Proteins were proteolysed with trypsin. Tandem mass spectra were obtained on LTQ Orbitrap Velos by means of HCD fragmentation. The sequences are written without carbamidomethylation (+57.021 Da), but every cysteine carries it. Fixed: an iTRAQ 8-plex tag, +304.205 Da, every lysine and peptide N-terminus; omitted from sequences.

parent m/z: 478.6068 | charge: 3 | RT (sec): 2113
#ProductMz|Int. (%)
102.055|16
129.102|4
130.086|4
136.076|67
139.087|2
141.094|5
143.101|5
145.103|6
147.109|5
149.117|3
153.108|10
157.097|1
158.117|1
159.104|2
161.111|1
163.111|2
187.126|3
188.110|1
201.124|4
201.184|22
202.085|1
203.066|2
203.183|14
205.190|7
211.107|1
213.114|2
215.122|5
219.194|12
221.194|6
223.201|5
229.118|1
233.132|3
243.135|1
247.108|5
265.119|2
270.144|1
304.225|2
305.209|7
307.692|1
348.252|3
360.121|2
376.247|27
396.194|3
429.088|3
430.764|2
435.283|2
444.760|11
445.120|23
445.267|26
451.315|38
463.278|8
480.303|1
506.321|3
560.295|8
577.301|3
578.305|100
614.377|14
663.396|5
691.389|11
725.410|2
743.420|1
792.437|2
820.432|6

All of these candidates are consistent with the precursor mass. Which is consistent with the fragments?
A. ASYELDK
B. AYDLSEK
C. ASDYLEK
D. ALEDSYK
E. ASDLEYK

Best fit: E

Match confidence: 99%
Peak assignments:
451.32 y1 +K
614.38 y2 +Y
307.69 y2^2
743.42 y3 +E
376.25 b1 +A
463.28 b2 +S
578.31 b3 +D
691.39 b4 +L
820.43 b5 +E
725.41 y3-H2O
445.27 b2-H2O
560.30 b3-H2O
348.25 a1
435.28 a2
663.40 a4
792.44 a5
201.12 int DL-CO
203.07 int SD
229.12 int DL
243.14 int LE
102.06 immonium E
136.08 immonium Y
305.21 whole tag